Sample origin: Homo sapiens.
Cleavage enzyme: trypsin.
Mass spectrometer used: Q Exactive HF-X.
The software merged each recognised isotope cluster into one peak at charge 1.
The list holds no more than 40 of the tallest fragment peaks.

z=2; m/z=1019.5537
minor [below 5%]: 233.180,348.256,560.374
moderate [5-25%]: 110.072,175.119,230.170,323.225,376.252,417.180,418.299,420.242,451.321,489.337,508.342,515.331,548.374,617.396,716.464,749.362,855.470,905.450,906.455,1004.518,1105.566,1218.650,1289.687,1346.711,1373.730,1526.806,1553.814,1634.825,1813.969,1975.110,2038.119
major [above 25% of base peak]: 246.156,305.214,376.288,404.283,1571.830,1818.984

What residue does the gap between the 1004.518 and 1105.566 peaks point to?
For a gap of 101.048, the match is threonine (T), with residue mass 101.048.

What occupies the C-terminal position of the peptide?
R = arginine.

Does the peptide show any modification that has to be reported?
Yes, modified as follows: a TMTpro tag on the N-terminus and oxidation on M4.

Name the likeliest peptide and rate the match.
[+304.2071]-VPTM[+15.9949]ALTVGVGTVMDAR
Reliability: 99%

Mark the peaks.
y1 at 175.119, y2 at 246.156, intact tag at 305.214, a1 at 376.288, b1 at 404.283, int(PTM[+15.9949]A) at 417.180, y7 at 749.362, y9 at 905.450, y10 at 1004.518, y11 at 1105.566, y12 at 1218.650, y13 at 1289.687, y16 at 1634.825

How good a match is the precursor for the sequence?
Against the calculated m/z of 1019.5534, the error is +0.3 ppm.

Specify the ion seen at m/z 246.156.
The peak at m/z 246.156 is y2: the last 2 residues (AR), charge 1+.

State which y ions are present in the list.
y1, y2, y7, y9, y10, y11, y12, y13 and y16.